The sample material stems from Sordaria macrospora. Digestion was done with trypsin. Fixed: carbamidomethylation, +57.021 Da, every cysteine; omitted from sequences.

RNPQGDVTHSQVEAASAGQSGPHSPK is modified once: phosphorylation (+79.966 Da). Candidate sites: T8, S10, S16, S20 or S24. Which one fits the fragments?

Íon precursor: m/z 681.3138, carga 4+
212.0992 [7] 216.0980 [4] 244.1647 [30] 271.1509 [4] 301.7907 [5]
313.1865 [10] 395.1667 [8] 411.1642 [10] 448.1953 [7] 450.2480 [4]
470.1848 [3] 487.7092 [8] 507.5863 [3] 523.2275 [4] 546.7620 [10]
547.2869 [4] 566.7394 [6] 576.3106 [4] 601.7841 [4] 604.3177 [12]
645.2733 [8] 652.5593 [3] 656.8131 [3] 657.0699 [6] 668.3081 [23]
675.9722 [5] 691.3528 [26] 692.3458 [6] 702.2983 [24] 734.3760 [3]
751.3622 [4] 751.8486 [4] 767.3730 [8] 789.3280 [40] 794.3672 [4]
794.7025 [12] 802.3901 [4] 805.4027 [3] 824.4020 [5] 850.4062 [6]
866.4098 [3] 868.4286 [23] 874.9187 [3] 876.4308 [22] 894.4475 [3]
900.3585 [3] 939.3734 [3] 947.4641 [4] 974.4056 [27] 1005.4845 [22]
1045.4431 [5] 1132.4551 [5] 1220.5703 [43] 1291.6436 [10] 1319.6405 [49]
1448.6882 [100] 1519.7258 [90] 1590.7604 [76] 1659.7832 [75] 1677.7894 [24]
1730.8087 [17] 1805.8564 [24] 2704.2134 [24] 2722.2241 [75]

Site assignment: S24 (RNPQGDVTHSQVEAASAGQSGPHS(ph)PK). The signal assigned to y(3) at 411.1642 and y(5) at 645.2733 is compatible with S24 and not with S20. Fits S24, not S16: y(7) at 789.3280, y(9) at 974.4056 and b(16) at 1677.7894. There is a fit between b(13) at 1448.6882, b(14) at 1519.7258 and b(15) at 1590.7604 and S24, and none between b(13) at 1448.6882, b(14) at 1519.7258 and b(15) at 1590.7604 and S10.

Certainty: fairly high
Explained peaks: 1448.6882 b(13); 1519.7258 b(14); 1590.7604 b(15); 2722.2241 precursor; 1659.7832 b(16)-H2O; 1319.6405 b(12); 1220.5703 b(11); 789.3280 y(7); 244.1647 y(2); 974.4056 y(9); 691.3528 y(7)-H3PO4; 1677.7894 b(16); 702.2983 y(6); 1805.8564 b(18); 668.3081 b(6); 868.4286 b(8); 876.4308 y(9)-H3PO4; 1005.4845 b(9); 1730.8087 b(17)-H2O; 604.3177 y(6)-H3PO4; 546.7620 b(10)^2; 313.1865 y(3)-H3PO4; 1291.6436 a(12); 411.1642 y(3); 767.3730 b(7); 645.2733 y(5); 395.1667 y(7)^2; 487.7092 y(9)^2; 566.7394 y(11)^2; 850.4062 b(8)-H2O; 657.0699 precursor-H3PO4^4 iso1; 1045.4431 y(10); 947.4641 y(10)-H3PO4; 523.2275 y(10)^2; 601.7841 b(11)-H2O^2; 450.2480 y(4)-H3PO4; 271.1509 b(2); 216.0980 internal SQ; 751.3622 b(14)-H2O^2; 900.3585 y(8)-NH3; 656.8131 precursor-H3PO4^4; 874.9187 b(17)^2; 866.4098 b(17)-NH3^2